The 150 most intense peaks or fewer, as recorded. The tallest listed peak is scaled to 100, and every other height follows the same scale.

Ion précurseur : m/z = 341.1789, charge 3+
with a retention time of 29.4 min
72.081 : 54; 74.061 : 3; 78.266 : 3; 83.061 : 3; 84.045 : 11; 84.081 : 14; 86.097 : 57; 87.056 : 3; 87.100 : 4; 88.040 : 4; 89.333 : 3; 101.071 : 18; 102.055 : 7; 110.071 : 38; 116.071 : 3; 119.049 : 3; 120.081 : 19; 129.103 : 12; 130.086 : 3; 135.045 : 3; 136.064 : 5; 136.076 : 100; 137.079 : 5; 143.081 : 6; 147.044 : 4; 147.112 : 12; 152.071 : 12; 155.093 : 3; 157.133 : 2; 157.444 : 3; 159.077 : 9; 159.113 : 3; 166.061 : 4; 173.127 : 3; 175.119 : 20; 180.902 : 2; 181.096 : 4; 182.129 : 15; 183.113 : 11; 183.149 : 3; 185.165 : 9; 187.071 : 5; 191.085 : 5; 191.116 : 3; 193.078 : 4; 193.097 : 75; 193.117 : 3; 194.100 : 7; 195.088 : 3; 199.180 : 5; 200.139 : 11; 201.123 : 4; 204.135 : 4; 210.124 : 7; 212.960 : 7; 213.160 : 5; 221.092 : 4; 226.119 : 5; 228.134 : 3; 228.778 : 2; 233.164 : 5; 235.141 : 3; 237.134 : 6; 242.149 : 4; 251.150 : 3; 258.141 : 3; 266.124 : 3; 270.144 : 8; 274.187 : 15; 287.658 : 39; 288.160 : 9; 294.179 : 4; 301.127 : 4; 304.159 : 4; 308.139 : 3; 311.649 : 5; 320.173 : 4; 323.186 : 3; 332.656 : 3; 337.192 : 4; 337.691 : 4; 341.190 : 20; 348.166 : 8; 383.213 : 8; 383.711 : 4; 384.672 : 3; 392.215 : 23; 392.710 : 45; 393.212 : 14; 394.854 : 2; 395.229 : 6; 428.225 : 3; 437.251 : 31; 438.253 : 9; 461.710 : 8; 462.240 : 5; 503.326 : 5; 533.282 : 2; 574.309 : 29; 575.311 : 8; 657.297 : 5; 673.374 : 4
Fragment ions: [(175.119, "y1"), (274.187, "y2"), (437.251, "y3"), (574.309, "y4"), (287.658, "y4^2"), (673.374, "y5"), (337.192, "y5^2"), (221.092, "b2"), (392.710, "y6-NH3^2"), (193.097, "a2"), (200.139, "internal QV-CO"), (228.134, "internal QV"), (237.134, "internal VH"), (301.127, "internal HY"), (72.081, "immonium V"), (84.045, "immonium Q-NH3"), (101.071, "immonium Q"), (110.071, "immonium H"), (136.076, "immonium Y"), (137.079, "immonium Y+i"), (194.100, "a2+i"), (288.160, "y4^2+i"), (337.691, "y5^2+i"), (393.212, "y6-NH3^2+i"), (438.253, "y3+i"), (575.311, "y4+i")]
Putative peptide: GYQVHYVR
Confidence in the match: very strong
Modified residues: none; Chemical formula: C47H68N14O12; Share of listed intensity explained: 55%; Order not shown by the fragments: G1-Y2

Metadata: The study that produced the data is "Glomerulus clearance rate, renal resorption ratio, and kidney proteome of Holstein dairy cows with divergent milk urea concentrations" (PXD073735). This sample is of Bos taurus origin. Sample details: strain: German Holstein; material: kidney cortex and medulla; medium: total mixed ration, 15% crude protein. Digest: trypsin. Acquisition was done on Q Exactive HF.